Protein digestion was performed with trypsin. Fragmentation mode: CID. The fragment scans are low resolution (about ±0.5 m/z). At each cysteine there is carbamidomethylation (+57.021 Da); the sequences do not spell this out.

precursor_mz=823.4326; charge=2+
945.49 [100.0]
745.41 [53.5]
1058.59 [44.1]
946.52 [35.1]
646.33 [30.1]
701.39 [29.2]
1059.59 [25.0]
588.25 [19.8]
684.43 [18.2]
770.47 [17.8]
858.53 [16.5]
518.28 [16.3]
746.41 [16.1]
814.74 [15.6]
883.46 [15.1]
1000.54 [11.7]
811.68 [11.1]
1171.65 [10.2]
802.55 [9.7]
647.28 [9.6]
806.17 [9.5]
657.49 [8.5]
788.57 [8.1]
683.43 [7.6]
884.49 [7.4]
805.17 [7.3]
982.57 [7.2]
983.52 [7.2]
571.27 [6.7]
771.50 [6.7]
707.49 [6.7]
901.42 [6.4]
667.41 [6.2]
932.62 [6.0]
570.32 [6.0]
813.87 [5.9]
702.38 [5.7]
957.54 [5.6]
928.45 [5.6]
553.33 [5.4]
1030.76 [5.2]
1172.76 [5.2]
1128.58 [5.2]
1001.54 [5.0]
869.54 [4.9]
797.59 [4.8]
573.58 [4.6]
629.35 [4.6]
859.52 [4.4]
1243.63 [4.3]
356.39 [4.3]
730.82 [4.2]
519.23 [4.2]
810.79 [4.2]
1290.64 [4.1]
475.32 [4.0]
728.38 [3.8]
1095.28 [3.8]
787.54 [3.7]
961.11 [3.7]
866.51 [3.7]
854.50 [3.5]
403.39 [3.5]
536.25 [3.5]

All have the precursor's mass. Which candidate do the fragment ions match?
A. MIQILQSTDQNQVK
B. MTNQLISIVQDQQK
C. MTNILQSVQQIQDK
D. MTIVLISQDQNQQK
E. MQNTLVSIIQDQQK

MTNQLISIVQDQQK, candidate B.

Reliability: 99%
Fragment assignments: 403.39: y3 | 475.32: b4 | 518.28: y4 | 519.23: y4 M+1 | 570.32: b5-18 | 571.27: b5-17 | 588.25: b5 | 629.35: y5-17 | 646.33: y5 | 647.28: y5 M+1 | 683.43: b6-18 | 684.43: b6-17 | 701.39: b6 | 702.38: b6 M+1 | 707.49: y12(2+) | 728.38: y6-17 | 745.41: y6 | 746.41: y6 M+1 | 770.47: b7-18 | 788.57: b7 | 814.74: prec-18(2+) | 858.53: y7 | 859.52: y7 M+1 | 883.46: b8-18 | 901.42: b8 | 928.45: y8-17 | 945.49: y8 | 946.52: y8 M+1 | 982.57: b9-18 | 983.52: b9-17 | 1000.54: b9 | 1001.54: b9 M+1 | 1058.59: y9 | 1059.59: y9 M+1 | 1128.58: b10 | 1171.65: y10 | 1172.76: y10 M+1 | 1243.63: b11